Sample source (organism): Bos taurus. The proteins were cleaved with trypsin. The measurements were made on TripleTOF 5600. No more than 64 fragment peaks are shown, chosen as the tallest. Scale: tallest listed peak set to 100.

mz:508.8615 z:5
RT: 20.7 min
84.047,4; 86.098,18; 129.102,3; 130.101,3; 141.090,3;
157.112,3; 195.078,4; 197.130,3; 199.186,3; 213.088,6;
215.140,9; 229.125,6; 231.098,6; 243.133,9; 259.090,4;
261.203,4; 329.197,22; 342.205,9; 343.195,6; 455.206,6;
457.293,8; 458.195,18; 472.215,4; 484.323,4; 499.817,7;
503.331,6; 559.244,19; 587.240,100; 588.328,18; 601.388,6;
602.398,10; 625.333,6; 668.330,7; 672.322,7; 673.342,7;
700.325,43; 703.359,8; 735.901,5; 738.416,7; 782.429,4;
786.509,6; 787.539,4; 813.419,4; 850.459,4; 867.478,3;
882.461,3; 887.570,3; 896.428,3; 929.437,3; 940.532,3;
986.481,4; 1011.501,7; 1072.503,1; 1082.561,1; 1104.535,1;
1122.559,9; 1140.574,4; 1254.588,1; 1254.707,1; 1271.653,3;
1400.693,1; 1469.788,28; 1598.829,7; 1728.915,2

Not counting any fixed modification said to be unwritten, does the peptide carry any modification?
No, none to report.

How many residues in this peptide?
Length: 22 residues.

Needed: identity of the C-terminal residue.
R = arginine.

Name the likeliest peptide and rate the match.
DRADEILEETLLRGPEDMKPGR
Confidence in the match: confident
Competing matches: none

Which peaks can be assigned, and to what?
Imm-L/I: 86.098
internal TL-H2O: 197.130
internal ET-H2O: 213.088
internal TL: 215.140
internal ET: 231.098
internal EI: 243.133
internal EE: 259.090
y3: 329.197
y4: 457.293
b4: 458.195
internal RADE: 472.215
internal TLLR: 484.323
a5: 559.244
b5: 587.240
y5: 588.328
b6: 700.325
y6: 703.359
b7: 813.419
y8: 929.437
y9: 986.481
y13: 1469.788
y14: 1598.829